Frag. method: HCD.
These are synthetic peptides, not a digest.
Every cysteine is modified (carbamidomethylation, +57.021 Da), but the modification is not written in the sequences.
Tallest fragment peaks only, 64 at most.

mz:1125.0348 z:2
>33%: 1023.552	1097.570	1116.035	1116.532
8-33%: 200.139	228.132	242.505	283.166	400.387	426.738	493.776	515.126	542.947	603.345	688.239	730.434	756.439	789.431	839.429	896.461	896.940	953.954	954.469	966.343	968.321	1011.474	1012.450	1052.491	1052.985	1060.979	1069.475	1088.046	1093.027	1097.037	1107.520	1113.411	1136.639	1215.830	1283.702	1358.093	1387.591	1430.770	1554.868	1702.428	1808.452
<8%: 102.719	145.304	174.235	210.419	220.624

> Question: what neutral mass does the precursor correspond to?
2248.055 Da, from (m/z − 1.00728) × 2.

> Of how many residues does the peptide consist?
Number of residues: 19.

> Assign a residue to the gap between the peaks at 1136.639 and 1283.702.
Subtraction gives 147.063, which matches the residue mass of phenylalanine (F) (147.068).

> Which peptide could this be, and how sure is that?
NLDDDDMFFLPHSVKEQAK
Conf.: confident, 99%
Alternatives: none

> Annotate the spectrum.
200.139 is a2+, 228.132 is b2+, 603.345 is y5+, 688.239 is b6+, 789.431 is y7+, 953.954 is y16++, 966.343 is b8+, 1011.474 is y17++, 1023.552 is y9+, 1113.411 is b9+, 1116.035 is precursor-H2O++, 1116.532 is precursor-H2O++ isotope, 1136.639 is y10+, 1283.702 is y11+, 1430.770 is y12+

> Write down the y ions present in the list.
y5, y7, y9, y10, y11, y12, y16 and y17.

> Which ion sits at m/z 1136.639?
mz=1136.639; ion=y10+; description=the last 10 residues (LPHSVKEQAK), charge 1+

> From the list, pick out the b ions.
b2, b6, b8 and b9.